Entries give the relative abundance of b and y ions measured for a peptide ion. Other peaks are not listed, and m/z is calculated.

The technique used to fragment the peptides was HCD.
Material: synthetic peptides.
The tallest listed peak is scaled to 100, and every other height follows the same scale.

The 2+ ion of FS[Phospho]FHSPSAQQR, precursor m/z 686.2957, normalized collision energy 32
175.119 5 y1
303.178 2 y2
431.236 1 y3
455.728 18 y8(2+)
529.262 2 y9(2+)
589.305 3 y5
686.358 100 y6
773.390 63 y7
910.449 16 y8

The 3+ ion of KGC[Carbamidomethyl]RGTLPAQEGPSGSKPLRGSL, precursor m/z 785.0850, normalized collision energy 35
132.102 3 y1
186.124 9 b2
387.208 14 b7(2+)
432.257 6 y4
435.734 15 b8(2+)
457.775 13 y9(2+)
471.253 25 b9(2+)
501.291 10 y10(2+)
502.255 6 b4
535.282 33 b10(2+)
545.341 3 y5
549.817 40 y11(2+)
578.328 60 y12(2+)
599.803 12 b11(2+)
628.314 23 b12(2+)
642.393 100 y6
642.849 15 y13(2+)
660.325 8 b6
706.878 5 y14(2+)
770.488 21 y7
773.409 76 b7
790.923 19 y16(2+)
856.431 6 b17(2+)
857.520 19 y8
914.542 45 y9
941.499 33 b9
1001.574 33 y10
1069.557 17 b10
1098.627 50 y11
1155.648 53 y12
1198.600 23 b11
1255.621 18 b12
1284.691 24 y13
1483.786 3 y15

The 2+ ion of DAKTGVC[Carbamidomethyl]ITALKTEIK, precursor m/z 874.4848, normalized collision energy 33
147.113 26 y1
187.071 9 b2
260.197 39 y2
315.166 39 b3
389.239 13 y3
416.214 57 b4
473.235 13 b5
490.287 30 y4
572.304 39 b6
618.382 39 y5
717.405 30 y13(2+)
731.466 17 y6
732.334 9 b7
744.890 22 b14(2+)
781.453 61 y14(2+)
801.432 13 b15(2+)
802.503 17 y7
816.971 39 y15(2+)
845.419 17 b8
903.551 52 y8
1016.635 22 y9
1017.503 4 b10
1130.587 13 b11
1176.666 100 y10
1275.734 22 y11
1332.755 70 y12
1433.803 65 y13
1488.773 9 b14
1601.857 9 b15

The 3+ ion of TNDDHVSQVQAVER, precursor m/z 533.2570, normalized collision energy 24
175.119 6 y1
202.119 2 y3(2+)
216.098 15 b2
237.637 2 y4(2+)
301.666 14 y5(2+)
304.162 10 y2
331.125 2 b3
341.643 2 b6(2+)
351.201 11 y6(2+)
385.159 3 b7(2+)
403.230 30 y3
415.230 2 y7(2+)
449.188 25 b8(2+)
458.746 2 y8(2+)
474.267 100 y4
498.723 23 b9(2+)
562.752 19 b10(2+)
576.810 2 y10(2+)
583.211 5 b5
598.271 9 b11(2+)
602.326 97 y5
634.323 4 y11(2+)
682.279 9 b6
691.837 35 y12(2+)
701.394 20 y6
748.858 17 y13(2+)
769.311 6 b7
829.453 2 y7
897.370 42 b8
916.485 5 y8
996.438 19 b9